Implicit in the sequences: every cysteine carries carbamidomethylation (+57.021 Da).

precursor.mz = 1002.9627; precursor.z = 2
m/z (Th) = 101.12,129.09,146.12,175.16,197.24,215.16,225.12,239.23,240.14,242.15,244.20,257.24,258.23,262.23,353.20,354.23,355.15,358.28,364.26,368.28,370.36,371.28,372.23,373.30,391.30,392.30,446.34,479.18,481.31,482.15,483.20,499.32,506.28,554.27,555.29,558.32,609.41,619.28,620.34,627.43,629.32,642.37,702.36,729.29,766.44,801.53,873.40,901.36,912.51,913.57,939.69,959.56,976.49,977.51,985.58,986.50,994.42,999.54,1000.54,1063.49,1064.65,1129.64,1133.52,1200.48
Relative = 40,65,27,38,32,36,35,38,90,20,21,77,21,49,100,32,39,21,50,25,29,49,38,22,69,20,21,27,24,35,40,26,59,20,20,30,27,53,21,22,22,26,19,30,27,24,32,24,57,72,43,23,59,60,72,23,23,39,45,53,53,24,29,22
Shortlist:
1. ELQQQDAESPLM[Oxidation]IDESR [secure, 99%]
Modified residues: oxidation on M12; Chemical formula: C81H133N23O34S; Precursor error: +0.1 ppm; Precursor neutral mass: 2003.911 Da
Annotated peaks: 175.16 = y1, 262.23 = y2, 391.30 = y3, 506.28 = y4, 619.28 = y5, 766.44 = y6, 976.49 = y8, 1063.49 = y9, 371.28 = b3, 499.32 = b4, 627.43 = b5, 244.20 = y2-H2O, 959.56 = y8-NH3, 225.12 = b2-H2O, 353.20 = b3-H2O, 481.31 = b4-H2O, 609.41 = b5-H2O, 215.16 = a2, 354.23 = b3-H2O M+1, 392.30 = y3 M+1, 620.34 = y5 M+1

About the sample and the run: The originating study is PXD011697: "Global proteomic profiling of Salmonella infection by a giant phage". Sample source (organism): Salmonella phage SPN3US. The sample: material: cells; medium: M9CA medium with glucose. The peptides result from digestion with trypsin. For these measurements the instrument was Orbitrap Fusion Lumos. Fragment tolerance: 0.5 m/z.